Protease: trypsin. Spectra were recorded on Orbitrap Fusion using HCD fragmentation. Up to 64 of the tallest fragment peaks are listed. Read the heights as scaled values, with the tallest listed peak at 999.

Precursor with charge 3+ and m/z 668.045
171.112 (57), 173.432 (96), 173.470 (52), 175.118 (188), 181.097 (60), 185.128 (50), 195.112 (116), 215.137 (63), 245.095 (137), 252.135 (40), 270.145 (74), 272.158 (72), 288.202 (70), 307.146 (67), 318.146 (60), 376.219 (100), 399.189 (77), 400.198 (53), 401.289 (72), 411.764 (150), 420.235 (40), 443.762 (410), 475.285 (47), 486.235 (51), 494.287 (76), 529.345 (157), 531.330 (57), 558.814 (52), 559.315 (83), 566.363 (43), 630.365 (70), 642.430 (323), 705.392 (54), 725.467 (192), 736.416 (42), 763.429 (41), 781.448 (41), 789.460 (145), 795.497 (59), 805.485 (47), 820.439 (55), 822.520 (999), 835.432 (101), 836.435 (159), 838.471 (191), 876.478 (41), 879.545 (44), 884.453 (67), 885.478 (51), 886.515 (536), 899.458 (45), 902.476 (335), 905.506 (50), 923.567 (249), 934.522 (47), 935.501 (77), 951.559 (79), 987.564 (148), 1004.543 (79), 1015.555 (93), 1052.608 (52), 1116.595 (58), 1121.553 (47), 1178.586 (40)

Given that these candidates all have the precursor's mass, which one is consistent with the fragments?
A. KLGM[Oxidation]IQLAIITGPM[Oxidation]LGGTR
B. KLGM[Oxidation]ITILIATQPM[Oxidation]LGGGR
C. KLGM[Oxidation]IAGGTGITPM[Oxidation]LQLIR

Choice C (KLGM[Oxidation]IAGGTGITPM[Oxidation]LQLIR).

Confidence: 99%
Peak assignments:
  175.118 y1
  272.158 internal TGI
  288.202 y2
  318.146 internal LGM[Oxidation]
  401.289 y3
  411.764 y7-CH4SO++
  443.762 y7++
  486.235 internal PM[Oxidation]LQ
  494.287 y8++
  529.345 y4
  558.814 b12++
  566.363 b6-CH4SO
  630.365 b6
  642.430 y5
  725.467 y6-CH4SO
  789.460 y6
  822.520 y7-CH4SO
  838.471 b10-CH4SO
  884.453 b10-H2O
  886.515 y7
  902.476 b10
  905.506 b18-H2O++
  923.567 y8-CH4SO
  951.559 b11-CH4SO
  987.564 y8
  1015.555 b11
  1052.608 b12-CH4SO
  1116.595 b12